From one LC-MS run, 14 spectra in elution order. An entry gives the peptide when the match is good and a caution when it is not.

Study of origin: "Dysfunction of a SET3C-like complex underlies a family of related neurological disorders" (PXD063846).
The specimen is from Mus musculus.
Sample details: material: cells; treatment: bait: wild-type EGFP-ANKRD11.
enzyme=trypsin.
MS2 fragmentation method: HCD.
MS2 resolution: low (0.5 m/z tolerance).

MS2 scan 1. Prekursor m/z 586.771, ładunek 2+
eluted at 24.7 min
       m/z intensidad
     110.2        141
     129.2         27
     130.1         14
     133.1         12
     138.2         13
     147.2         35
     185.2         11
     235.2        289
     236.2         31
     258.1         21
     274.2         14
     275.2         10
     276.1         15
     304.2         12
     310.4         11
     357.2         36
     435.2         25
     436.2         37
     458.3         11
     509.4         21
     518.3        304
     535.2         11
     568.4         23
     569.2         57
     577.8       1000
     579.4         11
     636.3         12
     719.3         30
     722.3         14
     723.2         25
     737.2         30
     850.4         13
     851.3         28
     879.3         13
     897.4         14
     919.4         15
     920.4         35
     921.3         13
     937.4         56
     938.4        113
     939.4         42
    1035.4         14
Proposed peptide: HPSQSTVC(cam)Q(deam)K
Estimated probability: 99%
Chemical formula: C47H77N15O18S
Peak labels:
  129.2 y1-H2O
  147.2 y1
  235.2 b2
  258.1 y2-H2O
  276.1 y2
  436.2 y3
  518.3 y9²⁺
  535.2 y4
  577.8 prec-H2O²⁺
  719.3 b7-H2O
  723.2 y6
  737.2 b7
  851.3 y7
  897.4 b8
  920.4 y8-H2O
  938.4 y8
  939.4 y8 13C

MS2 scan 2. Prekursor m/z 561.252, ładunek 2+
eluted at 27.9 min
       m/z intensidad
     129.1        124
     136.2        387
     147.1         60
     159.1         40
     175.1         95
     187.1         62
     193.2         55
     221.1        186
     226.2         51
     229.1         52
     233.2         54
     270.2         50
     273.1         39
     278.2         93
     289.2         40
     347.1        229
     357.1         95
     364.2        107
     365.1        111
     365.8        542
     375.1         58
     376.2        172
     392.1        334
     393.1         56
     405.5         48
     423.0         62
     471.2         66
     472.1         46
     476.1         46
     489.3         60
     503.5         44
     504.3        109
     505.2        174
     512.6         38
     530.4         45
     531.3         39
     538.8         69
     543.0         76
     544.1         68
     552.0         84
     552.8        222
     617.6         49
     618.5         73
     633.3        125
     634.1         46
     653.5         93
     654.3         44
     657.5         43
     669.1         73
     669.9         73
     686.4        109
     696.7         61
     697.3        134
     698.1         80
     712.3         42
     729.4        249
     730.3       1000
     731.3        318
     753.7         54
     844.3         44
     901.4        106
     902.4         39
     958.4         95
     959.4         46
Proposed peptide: YGGNPQQ(deam)SNR
Estimated probability: 55%
Also possible: YGGNPQ(deam)QSNR 40%
Too few site-determining ions to place the modification firmly.
Peak labels for the leading candidate:
  175.1 y1
  193.2 a2
  221.1 b2
  278.2 b3
  289.2 y2
  364.2 a4
  365.8 y6²⁺
  375.1 b4-NH3
  376.2 y3
  392.1 b4
  393.1 b4 13C
  471.2 b5-H2O
  489.3 b5
  505.2 y4
  633.3 y5
  712.3 y6-H2O
  730.3 y6
  731.3 y6 13C
  844.3 y7
  901.4 y8
  902.4 y8 13C
  958.4 y9
  959.4 y9 13C

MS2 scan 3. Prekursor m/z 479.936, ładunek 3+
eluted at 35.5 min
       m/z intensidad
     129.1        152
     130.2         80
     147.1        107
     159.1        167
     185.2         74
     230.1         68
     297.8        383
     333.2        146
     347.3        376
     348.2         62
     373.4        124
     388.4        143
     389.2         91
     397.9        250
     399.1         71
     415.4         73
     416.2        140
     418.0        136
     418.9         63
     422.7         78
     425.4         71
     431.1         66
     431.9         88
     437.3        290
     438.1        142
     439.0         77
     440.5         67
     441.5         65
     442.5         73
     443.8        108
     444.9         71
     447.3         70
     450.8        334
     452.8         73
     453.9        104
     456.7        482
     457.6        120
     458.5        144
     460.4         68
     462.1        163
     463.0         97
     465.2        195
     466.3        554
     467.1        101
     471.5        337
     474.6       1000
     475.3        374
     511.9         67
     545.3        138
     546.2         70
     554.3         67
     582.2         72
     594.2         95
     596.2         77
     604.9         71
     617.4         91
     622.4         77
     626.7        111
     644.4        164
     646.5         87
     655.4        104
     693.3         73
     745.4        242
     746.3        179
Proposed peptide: H(cam)RNEVTVELRK
Estimated probability: 60%
Also possible: (cam)-HRNEVTVELRK 25%
Too few site-determining ions to place the modification firmly.
Peak labels for the leading candidate:
  147.1 y1
  297.8 b4²⁺
  333.2 b2-H2O
  347.3 b5²⁺
  373.4 y6²⁺
  397.9 b6²⁺
  416.2 y3
  422.7 y7²⁺
  465.2 b3
  511.9 b8²⁺
  545.3 y4
  594.2 b4
  622.4 y10²⁺
  644.4 y5
  646.5 b10²⁺
  693.3 b5
  745.4 y6

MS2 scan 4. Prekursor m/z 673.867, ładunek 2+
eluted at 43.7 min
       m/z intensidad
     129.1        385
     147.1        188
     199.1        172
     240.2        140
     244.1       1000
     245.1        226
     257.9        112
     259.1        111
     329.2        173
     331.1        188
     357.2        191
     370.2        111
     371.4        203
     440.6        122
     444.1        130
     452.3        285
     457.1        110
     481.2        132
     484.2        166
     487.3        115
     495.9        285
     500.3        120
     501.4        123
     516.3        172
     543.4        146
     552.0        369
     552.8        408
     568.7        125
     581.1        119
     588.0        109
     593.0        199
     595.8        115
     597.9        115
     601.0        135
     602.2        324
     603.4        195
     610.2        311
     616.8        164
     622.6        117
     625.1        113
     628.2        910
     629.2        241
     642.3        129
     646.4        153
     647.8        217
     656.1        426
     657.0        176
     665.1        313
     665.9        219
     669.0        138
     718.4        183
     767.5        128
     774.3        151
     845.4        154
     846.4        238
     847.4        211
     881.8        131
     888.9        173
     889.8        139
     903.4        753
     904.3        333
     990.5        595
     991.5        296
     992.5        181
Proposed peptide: SGVISGGASDLK(cam)AK
Estimated probability: 70%
Peak labels:
  129.1 y1-H2O
  147.1 y1
  244.1 b3
  329.2 a4
  357.2 b4
  444.1 b5
  452.3 y9²⁺
  495.9 y10²⁺
  501.4 b6
  516.3 y4
  602.2 y12²⁺
  665.1 prec-H2O²⁺
  718.4 y6
  846.4 y8
  903.4 y9
  904.3 y9 13C
  990.5 y10
  991.5 y10 13C

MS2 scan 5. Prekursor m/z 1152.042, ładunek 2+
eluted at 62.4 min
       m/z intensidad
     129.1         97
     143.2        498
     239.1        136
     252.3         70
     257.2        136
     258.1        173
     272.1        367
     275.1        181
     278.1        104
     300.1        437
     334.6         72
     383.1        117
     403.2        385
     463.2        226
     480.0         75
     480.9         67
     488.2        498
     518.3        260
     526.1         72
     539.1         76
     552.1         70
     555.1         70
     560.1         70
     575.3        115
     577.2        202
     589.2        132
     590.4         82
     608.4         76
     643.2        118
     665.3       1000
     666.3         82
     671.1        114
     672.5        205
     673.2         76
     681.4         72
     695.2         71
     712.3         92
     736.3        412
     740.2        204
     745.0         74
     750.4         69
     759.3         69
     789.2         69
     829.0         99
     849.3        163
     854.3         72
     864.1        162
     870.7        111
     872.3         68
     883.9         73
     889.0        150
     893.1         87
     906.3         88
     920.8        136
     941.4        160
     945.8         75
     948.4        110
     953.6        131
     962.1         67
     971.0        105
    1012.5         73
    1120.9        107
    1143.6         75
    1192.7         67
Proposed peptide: (cam)-LEYNYNSHNVYIM(ox)ADKQK
Estimated probability: 65%
Also possible: LE(cam)YNYNSHNVYIM(ox)ADKQK 5%
Too few site-determining ions to place the modification firmly.
Peak labels for the leading candidate:
  129.1 y1-H2O
  143.2 a1
  258.1 y2-NH3
  272.1 a2
  275.1 y2
  300.1 b2
  403.2 y3
  463.2 b3
  518.3 y4
  560.1 b4-NH3
  577.2 b4
  589.2 y5
  712.3 a5
  736.3 y6
  740.2 b5
  849.3 y7
  854.3 b6
  864.1 y14²⁺
  920.8 y15²⁺
  941.4 b7
  1012.5 y8

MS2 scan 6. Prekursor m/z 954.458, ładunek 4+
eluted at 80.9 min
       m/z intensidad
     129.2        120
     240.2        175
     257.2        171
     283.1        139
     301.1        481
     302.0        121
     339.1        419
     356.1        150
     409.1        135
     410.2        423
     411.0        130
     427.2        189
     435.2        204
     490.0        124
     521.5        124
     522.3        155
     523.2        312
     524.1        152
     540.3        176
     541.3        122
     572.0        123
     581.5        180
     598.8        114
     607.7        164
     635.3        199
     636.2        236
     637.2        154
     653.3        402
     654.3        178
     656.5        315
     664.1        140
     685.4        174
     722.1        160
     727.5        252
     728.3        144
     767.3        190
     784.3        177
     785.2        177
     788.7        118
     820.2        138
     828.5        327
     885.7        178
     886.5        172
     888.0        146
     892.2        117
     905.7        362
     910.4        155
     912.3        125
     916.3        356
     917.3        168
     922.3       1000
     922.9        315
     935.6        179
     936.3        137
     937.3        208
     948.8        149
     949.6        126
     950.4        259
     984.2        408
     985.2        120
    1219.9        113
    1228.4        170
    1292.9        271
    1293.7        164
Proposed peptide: QQVALLMQM(ox)TAEESANSPVDTTPKH(cam)PSQSTVC(cam)QK
Estimated probability: 40%
Also possible: QQVALLMQM(ox)TAEESANSPVDTTPK(cam)HPSQSTVC(cam)QK 25%; QQVALLM(ox)QMTAEESANSPVDTTPKH(cam)PSQSTVC(cam)QK 5%
Too few site-determining ions to place the modification firmly.
Peak labels for the leading candidate:
  339.1 b3-NH3
  356.1 b3
  409.1 b4-H2O
  410.2 b4-NH3
  411.0 b4-NH3 13C
  427.2 b4
  435.2 y3
  522.3 b5-H2O
  540.3 b5
  635.3 y5
  653.3 b6
  654.3 b6 13C
  656.5 y17³⁺
  727.5 y12²⁺
  784.3 b7
  828.5 y14²⁺
  935.6 y16²⁺
  937.3 y8
  984.2 y17²⁺
  1228.4 y22²⁺ or y10
  1292.9 y23²⁺

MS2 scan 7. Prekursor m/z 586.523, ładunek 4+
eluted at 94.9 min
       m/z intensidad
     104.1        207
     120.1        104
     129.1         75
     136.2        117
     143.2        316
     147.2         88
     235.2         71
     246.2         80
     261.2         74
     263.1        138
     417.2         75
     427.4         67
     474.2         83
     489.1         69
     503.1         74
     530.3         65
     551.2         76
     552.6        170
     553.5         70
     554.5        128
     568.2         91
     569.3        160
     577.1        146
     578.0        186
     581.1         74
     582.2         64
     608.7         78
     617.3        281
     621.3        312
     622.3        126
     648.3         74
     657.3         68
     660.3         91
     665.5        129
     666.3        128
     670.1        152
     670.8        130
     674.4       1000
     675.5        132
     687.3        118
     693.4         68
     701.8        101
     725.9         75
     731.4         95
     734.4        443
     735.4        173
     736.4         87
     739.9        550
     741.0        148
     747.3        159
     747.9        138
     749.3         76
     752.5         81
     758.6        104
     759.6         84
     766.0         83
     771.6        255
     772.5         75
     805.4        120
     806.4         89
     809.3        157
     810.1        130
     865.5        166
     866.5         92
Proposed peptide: MNGHHQQN(deam)GVENMMLFEVVK
Estimated probability: 70%
Also possible: MN(deam)GHHQQNGVENMMLFEVVK 25%
Too few site-determining ions to place the modification firmly.
Peak labels for the leading candidate:
  104.1 imm(M)
  120.1 imm(F)
  129.1 y1-H2O
  147.2 y1
  246.2 y2
  417.2 b7²⁺
  474.2 y4
  503.1 b9²⁺
  552.6 b10²⁺
  577.1 b5
  617.3 b11²⁺
  621.3 y5
  622.3 y5 13C
  670.1 y11²⁺
  674.4 b12²⁺
  687.3 b6-H2O
  734.4 y6
  735.4 y6 13C
  739.9 b13²⁺
  805.4 b14²⁺
  865.5 y7
  866.5 y7 13C

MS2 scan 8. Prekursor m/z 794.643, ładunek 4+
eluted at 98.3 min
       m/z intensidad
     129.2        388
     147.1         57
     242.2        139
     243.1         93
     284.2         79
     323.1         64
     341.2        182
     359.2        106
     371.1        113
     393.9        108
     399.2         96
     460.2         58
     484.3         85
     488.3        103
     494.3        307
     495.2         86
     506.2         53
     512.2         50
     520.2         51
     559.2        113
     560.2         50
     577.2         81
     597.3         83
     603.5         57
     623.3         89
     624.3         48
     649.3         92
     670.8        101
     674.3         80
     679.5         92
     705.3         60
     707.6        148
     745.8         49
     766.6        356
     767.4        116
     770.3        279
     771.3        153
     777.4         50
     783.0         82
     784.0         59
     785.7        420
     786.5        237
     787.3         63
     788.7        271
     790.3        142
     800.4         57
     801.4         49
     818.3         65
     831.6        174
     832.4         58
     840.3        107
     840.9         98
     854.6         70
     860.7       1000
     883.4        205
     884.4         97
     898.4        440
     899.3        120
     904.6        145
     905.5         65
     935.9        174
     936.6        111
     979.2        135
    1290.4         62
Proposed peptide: IKELISEGADVNVKDFAGW(diox)TALHEAC(cam)NR
Estimated probability: 80%
Peak labels:
  242.2 b2
  371.1 b3
  393.9 y6²⁺
  484.3 b4
  520.2 y4
  597.3 b5
  603.5 y15³⁺
  649.3 y5
  707.6 y18³⁺
  745.8 y19³⁺
  783.0 y13²⁺
  788.7 y21³⁺
  790.3 prec-H2O⁴⁺
  831.6 y22³⁺ or y14-H2O²⁺
  840.3 y14²⁺
  860.7 y23³⁺
  898.4 y24³⁺
  904.6 y15²⁺
  1290.4 y23²⁺

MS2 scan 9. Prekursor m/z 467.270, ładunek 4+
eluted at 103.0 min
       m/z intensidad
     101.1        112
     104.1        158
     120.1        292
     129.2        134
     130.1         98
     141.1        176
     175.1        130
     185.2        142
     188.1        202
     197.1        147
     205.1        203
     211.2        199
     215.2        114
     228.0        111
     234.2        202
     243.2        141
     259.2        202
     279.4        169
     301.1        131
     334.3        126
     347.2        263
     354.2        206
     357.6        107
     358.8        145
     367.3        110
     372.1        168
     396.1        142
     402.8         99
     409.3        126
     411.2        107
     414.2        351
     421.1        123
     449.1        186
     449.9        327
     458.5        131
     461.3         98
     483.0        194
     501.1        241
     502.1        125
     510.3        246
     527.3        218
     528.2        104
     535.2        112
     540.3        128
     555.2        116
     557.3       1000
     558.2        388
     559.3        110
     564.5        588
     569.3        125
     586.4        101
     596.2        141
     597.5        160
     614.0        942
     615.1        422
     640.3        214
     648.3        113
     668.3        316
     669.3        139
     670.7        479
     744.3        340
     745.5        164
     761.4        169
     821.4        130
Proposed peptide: (cam)-KDILLVNDHLLNFVR
Estimated probability: 35%
Also possible: K(cam)DILLVNDHLLNFVR 25%; KD(cam)ILLVNDHLLNFVR 15%
Too few site-determining ions to place the modification firmly.
Peak labels for the leading candidate:
  120.1 imm(F)
  175.1 y1
  301.1 b2
  414.2 b3
  421.1 y3
  449.9 y7²⁺
  527.3 b4
  528.2 b4 13C
  535.2 y4
  564.5 y9²⁺
  614.0 y10²⁺
  640.3 b5
  648.3 y5
  670.7 y11²⁺
  761.4 y6

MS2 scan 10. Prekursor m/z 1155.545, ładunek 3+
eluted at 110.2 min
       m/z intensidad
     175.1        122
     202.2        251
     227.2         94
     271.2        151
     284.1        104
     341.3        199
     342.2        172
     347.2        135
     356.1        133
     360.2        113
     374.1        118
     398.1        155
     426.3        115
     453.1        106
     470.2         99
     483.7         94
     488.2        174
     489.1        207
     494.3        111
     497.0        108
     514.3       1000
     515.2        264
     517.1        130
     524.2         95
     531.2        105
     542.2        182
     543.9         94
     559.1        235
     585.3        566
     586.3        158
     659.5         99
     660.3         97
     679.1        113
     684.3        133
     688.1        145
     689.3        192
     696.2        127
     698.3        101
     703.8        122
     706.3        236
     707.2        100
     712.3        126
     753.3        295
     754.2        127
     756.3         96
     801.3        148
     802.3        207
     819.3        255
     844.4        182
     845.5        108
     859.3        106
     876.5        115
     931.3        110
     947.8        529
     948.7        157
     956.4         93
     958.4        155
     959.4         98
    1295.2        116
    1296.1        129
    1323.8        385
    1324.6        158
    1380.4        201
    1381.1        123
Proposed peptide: NSSAQAFLGPENPEEPYLDGINYNC(cam)VAPGK(cam)R
Estimated probability: 50%
Peak labels:
  175.1 y1
  202.2 b2
  360.2 y2 or b4
  470.2 b5-H2O
  488.2 b5
  514.3 y4
  515.2 y4 13C
  531.2 a6
  542.2 b6-NH3
  559.1 b6
  585.3 y5
  586.3 y5 13C
  684.3 y6
  689.3 b7-NH3
  706.3 b7
  707.2 b7 13C
  801.3 b8-H2O
  802.3 b8-NH3
  819.3 b8
  844.4 y7
  845.5 y7 13C
  859.3 b9-NH3
  876.5 b9
  947.8 y16²⁺
  956.4 b10-NH3
  958.4 y8
  959.4 y8 13C
  1295.2 y22²⁺
  1323.8 y23²⁺
  1380.4 y24²⁺

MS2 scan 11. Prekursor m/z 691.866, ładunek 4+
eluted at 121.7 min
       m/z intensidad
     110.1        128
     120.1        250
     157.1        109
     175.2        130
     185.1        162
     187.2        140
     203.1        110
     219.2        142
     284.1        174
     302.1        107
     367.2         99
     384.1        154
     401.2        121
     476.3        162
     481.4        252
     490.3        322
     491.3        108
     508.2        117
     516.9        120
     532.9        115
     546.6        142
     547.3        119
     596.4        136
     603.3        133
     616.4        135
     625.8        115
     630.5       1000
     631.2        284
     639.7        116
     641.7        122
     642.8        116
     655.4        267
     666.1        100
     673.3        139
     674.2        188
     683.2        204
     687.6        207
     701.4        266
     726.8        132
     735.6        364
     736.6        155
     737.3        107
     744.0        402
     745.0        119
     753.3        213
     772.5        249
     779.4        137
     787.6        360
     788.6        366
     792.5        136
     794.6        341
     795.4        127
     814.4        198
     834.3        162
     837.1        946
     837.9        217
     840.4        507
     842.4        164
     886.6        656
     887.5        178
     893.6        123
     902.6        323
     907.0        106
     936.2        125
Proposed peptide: FVHSENQHLVSPEALDFLDK(cam)LLR
Estimated probability: 80%
Also possible: FVHSENQHLVSPEALDFLD(cam)KLLR 5%
Too few site-determining ions to place the modification firmly.
Peak labels for the leading candidate:
  110.1 imm(H)
  120.1 imm(F)
  157.1 y1-H2O
  175.2 y1
  219.2 a2
  384.1 b3
  401.2 y3
  490.3 b8²⁺
  687.6 prec-H2O⁴⁺
  701.4 y5
  744.0 y12²⁺
  787.6 y13²⁺
  788.6 b14²⁺
  794.6 y20³⁺
  814.4 y6
  837.1 y14²⁺
  840.4 y21³⁺
  842.4 b7
  893.6 y15²⁺ or b16-H2O²⁺
  902.6 b16²⁺

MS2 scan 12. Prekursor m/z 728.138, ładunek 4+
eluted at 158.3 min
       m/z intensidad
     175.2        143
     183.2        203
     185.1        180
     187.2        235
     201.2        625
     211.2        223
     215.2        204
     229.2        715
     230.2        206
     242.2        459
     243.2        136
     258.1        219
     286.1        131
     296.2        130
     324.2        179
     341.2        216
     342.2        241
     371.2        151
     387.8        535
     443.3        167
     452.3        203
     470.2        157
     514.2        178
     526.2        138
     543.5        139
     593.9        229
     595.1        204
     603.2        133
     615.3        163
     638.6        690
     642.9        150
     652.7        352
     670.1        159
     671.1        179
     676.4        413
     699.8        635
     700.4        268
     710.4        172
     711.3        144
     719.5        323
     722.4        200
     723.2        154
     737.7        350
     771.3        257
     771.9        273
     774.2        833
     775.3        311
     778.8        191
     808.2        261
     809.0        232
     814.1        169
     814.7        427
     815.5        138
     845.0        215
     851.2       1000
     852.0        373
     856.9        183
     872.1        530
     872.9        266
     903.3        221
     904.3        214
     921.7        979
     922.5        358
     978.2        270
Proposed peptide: EVIQQ(deam)TLAAIVDAIKLDAIEPYHSDR
Estimated probability: 60%
Also possible: EVIQ(deam)QTLAAIVDAIKLDAIEPYHSDR 25%; EVIQQTLAAIVDAIKLDAIEPYHSDR at M+1 5%
Peak labels for the leading candidate:
  175.2 y1
  201.2 a2
  211.2 b2-H2O
  229.2 b2
  324.2 b3-H2O
  342.2 b3
  387.8 y6²⁺
  452.3 b4-H2O or y7²⁺
  470.2 b4
  514.2 y4
  543.5 y14³⁺
  652.7 y17³⁺
  676.4 y18³⁺
  699.8 y19³⁺
  700.4 b6
  722.4 y12²⁺
  737.7 y20³⁺
  771.3 y21³⁺
  774.2 y6
  775.3 y6 13C
  778.8 y13²⁺
  814.7 y14²⁺
  872.1 y15²⁺
  903.3 y7
  921.7 y16²⁺
  978.2 y17²⁺

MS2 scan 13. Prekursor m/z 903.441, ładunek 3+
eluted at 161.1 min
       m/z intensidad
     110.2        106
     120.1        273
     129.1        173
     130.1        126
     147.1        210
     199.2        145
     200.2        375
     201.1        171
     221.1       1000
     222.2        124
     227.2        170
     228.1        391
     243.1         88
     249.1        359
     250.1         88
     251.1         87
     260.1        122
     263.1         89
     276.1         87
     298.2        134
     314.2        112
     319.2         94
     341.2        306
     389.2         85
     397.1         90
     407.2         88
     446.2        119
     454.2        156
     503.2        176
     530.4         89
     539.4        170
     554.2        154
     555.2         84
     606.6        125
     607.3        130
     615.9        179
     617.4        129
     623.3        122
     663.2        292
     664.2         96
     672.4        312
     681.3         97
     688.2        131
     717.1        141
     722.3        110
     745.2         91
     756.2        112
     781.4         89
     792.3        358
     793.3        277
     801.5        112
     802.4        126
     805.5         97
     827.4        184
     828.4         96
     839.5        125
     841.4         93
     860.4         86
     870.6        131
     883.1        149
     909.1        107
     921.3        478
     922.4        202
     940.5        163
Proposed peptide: NILIM(diox)AGDEASTIAEIIEEC(cam)GGLEK
Estimated probability: 90%
Chemical formula: C113H190N28O44S2
Peak labels:
  129.1 y1-H2O
  147.1 y1
  200.2 a2
  228.1 b2
  276.1 y2
  341.2 b3
  389.2 y3
  446.2 y4
  454.2 b4
  503.2 y5
  615.9 b12-H2O²⁺
  617.4 b5
  663.2 y6
  664.2 y6 13C
  672.4 b13-H2O²⁺
  681.3 b13²⁺
  688.2 b6
  717.1 b14²⁺
  781.4 b15²⁺ or y14²⁺
  792.3 y7
  860.4 b8 or y16²⁺
  921.3 y8
  922.4 y8 13C

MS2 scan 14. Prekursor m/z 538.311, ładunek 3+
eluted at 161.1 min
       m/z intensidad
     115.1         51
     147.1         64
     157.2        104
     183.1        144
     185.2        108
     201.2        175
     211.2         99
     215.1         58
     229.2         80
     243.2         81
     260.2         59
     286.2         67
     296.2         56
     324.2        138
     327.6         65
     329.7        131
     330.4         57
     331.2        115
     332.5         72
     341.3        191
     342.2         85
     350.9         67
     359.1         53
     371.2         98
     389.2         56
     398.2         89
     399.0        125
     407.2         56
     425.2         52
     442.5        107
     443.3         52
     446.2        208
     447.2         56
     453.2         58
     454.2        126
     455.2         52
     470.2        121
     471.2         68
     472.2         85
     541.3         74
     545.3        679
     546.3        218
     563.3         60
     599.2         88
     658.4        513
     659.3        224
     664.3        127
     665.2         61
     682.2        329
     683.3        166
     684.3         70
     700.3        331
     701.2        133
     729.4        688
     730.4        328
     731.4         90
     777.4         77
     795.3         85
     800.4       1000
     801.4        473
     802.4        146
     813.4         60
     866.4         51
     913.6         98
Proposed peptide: EVIQ(deam)QTLAAIVDAIK
Estimated probability: 80%
Also possible: EVIQQ(deam)TLAAIVDAIK 20%
Too few site-determining ions to place the modification firmly.
Peak labels for the leading candidate:
  147.1 y1
  229.2 b2
  243.2 y2-NH3
  260.2 y2
  324.2 b3-H2O
  329.7 y6²⁺
  331.2 y3
  398.2 b7-H2O²⁺
  407.2 b7²⁺
  446.2 y4
  447.2 y4 13C
  453.2 b4-H2O
  454.2 b4-NH3
  455.2 b4-NH3 13C
  545.3 y5
  546.3 y5 13C
  599.2 b5
  658.4 y6
  659.3 y6 13C
  682.2 b6-H2O
  700.3 b6
  701.2 b6 13C
  729.4 y7
  730.4 y7 13C
  795.3 b7-H2O
  800.4 y8
  801.4 y8 13C
  813.4 b7
  866.4 b8-H2O
  913.6 y9